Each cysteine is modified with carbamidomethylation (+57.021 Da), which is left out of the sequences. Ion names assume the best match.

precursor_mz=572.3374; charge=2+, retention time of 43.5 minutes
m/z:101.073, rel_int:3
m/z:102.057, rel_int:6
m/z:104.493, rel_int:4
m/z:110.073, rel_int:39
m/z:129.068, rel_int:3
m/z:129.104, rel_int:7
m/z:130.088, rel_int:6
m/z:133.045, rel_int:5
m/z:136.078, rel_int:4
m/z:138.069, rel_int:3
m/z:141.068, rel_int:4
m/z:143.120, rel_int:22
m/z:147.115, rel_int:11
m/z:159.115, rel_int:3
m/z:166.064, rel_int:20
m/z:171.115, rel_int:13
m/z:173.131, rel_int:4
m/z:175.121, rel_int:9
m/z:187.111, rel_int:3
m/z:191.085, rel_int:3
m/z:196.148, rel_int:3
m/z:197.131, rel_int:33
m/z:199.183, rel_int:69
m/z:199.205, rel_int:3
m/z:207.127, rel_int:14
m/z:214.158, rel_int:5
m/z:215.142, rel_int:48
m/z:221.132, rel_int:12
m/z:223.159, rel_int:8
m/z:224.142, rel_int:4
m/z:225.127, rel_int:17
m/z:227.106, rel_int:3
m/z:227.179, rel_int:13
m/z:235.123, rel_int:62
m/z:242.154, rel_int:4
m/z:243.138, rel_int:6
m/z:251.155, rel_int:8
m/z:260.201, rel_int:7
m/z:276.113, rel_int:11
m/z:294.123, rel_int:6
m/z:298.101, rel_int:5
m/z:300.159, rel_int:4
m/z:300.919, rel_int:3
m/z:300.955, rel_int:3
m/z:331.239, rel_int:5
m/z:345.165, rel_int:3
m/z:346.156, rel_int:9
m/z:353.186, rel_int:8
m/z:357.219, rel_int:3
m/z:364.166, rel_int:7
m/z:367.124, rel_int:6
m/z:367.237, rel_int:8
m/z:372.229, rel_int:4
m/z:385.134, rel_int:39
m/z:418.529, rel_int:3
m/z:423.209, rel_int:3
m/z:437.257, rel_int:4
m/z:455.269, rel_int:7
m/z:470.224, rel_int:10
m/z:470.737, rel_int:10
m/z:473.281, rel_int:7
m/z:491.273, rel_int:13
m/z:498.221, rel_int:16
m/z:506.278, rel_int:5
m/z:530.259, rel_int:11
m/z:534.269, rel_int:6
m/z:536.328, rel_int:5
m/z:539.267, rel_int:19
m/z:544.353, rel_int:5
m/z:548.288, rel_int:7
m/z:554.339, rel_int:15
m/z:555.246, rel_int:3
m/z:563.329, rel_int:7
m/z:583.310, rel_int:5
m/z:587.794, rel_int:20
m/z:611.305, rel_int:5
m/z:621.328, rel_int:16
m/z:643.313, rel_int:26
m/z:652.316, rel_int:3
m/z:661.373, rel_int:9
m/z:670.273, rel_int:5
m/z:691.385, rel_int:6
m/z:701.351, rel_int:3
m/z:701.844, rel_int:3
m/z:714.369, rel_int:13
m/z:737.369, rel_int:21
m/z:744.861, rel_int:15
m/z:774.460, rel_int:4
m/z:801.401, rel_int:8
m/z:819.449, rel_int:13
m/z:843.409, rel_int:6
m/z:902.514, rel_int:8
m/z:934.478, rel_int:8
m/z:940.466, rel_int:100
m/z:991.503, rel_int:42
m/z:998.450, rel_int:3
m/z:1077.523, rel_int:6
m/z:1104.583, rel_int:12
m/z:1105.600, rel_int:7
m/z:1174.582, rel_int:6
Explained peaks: 225.127: b2-NH3; 175.121: y1; 661.373: y6; 353.186: b3-NH3; 902.514: y8; 548.288: y5; 563.329: prec-H2O^2; 214.158: a2; 774.460: y7; 224.142: b2-H2O; 242.154: b2; 101.073: a1
First choice: QLQLLTNSAR
Estimated confidence: 90%
PTMs: none; Theoretical neutral mass: 1142.6408 Da; Precursor mass error: +17.0 ppm; Backbone bonds with an ion: 5 of 9; Precursor neutral mass: 1142.660 Da
Apparently also in the isolation window: ELGLEPHPEGGYYVR (3+, m/z 572.63): 243.138: b2; 300.159: b3; 437.257: y3; 714.369: y6; 843.409: y7; 940.466: y8; 1077.523: y9; 1174.582: y10

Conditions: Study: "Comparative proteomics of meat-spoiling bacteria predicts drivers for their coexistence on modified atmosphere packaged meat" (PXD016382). enzyme=trypsin. Instrument: Q Exactive HF-X; fragmentation: HCD.